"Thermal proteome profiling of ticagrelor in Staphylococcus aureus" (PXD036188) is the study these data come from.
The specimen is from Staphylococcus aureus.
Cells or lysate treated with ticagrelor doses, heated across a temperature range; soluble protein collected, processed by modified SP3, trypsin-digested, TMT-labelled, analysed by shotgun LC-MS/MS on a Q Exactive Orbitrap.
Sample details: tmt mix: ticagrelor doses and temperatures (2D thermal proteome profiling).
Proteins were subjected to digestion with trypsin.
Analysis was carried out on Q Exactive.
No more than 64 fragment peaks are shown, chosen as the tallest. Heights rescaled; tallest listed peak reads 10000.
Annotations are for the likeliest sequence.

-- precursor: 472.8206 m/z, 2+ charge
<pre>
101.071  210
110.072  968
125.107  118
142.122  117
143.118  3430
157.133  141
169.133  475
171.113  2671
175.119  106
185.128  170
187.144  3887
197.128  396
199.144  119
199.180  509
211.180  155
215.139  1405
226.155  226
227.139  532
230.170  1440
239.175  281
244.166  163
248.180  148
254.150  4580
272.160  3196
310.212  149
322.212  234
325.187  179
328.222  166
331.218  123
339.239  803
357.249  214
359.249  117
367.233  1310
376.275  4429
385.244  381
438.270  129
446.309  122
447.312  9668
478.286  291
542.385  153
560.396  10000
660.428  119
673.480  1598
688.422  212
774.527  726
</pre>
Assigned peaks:
- a2, 143.118
- internal LA-CO, 157.133
- b2, 171.113
- internal LA, 185.128
- internal IT-CO, 187.144
- internal IT-H2O, 197.128
- internal IT, 215.139
- cleaved tag, 230.170
- a3, 244.166
- b3-H2O, 254.150
- b3, 272.160
- internal ITI-H2O, 310.212
- internal ITI, 328.222
- a4, 357.249
- y1-NH3, 359.249
- b4-H2O, 367.233
- y1, 376.275
- b4, 385.244
- y2, 447.312
- y3-H2O, 542.385
- y3, 560.396
- y4, 673.480
- y5, 774.527
Call: GITILAK(+229.16)
Probability: 0.98
Chemical formula: C41[13C]4H82N9[15N]O11; Mass error: -0.3 ppm; Intensity explained: 89%; Bonds covered: 5 of 6